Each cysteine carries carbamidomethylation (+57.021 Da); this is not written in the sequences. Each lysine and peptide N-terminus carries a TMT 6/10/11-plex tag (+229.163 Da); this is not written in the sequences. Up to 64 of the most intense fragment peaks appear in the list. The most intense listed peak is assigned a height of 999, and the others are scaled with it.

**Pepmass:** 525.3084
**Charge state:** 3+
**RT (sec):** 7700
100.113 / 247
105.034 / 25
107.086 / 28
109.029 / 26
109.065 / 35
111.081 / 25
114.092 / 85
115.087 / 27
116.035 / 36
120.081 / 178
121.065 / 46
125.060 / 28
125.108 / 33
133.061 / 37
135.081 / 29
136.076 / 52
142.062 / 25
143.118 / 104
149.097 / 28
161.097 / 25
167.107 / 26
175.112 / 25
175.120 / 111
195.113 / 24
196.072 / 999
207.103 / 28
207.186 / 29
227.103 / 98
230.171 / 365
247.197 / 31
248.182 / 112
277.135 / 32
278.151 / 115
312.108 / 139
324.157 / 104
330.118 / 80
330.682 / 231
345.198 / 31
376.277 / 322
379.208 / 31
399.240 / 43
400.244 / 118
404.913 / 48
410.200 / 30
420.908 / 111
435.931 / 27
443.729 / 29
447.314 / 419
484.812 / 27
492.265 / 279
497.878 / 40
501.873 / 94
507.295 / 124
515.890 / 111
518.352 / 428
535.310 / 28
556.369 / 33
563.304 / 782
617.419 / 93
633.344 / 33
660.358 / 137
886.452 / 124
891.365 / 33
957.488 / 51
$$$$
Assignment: FDAPPEAVAAK (99%)
Mods: only the fixed ones
Molecular formula: C67[13C]8H118N14[15N]2O20
Calculated monoisotopic mass: 1572.8917 Da
Cleavages seen: 8 of 10
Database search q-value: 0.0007
Observed mass: 1572.903 Da
Matched peaks: imm(F) = 120.081, PP internal = 195.113, PE internal = 227.103, intact tag = 230.171, PPE internal = 324.157, y1 = 376.277, y6-H2O++ = 400.244, y2 = 447.314, b2 = 492.265, y3 = 518.352, a3 = 535.310, b3 = 563.304, y4 = 617.419, b4 = 660.358, b6 = 886.452, b7 = 957.488

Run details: Digested with trypsin. Measurements were performed with Q Exactive HF as the instrument.